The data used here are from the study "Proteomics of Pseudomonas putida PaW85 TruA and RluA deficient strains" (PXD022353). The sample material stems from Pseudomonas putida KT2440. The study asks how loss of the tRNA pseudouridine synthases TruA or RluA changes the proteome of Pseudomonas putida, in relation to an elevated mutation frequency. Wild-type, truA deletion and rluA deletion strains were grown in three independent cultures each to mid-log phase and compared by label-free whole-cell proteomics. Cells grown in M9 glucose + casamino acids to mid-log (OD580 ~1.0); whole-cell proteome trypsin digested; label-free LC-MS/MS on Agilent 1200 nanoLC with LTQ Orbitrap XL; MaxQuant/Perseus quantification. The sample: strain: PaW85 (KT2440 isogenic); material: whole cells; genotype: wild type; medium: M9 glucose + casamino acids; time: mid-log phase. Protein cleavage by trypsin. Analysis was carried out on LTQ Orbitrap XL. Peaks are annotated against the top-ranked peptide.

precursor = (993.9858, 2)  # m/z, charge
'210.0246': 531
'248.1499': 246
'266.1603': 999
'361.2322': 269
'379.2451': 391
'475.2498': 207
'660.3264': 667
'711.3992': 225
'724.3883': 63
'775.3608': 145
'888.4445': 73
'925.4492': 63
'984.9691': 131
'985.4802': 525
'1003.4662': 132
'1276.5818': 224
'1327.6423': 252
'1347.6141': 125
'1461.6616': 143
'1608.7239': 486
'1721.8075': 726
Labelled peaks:
m/z 475.2498: y4
m/z 660.3264: y6 +GQ
m/z 775.3608: y7 +D
m/z 888.4445: y8 +I
m/z 1003.4662: y9 +D
m/z 1276.5818: y11 +SW
m/z 1347.6141: y12 +A
m/z 1461.6616: y13 +N
m/z 1608.7239: y14 +F
m/z 1721.8075: y15 +I
m/z 925.4492: y16²⁺ +K
m/z 266.1603: b2 +HK
m/z 379.2451: b3 +I
m/z 711.3992: b6 +FNA
m/z 1327.6423: b11
m/z 248.1499: b2-H2O
m/z 361.2322: b3-H2O
m/z 984.9691: p-H2O²⁺
m/z 985.4802: p-NH3²⁺
Top hit: HKIFNASWDIDGQAQEK
How sure: 0.99
Modifications: none
Molecular formula: C88H131N25O28
Precursor mass error: -1.3 ppm
Matched intensity: 91%
Cleavages seen: 11 of 16
Species: Pseudomonas putida
Measured neutral mass: 1985.957 Da
Order taken from the database: S7-W8, G12-Q13, A14-K17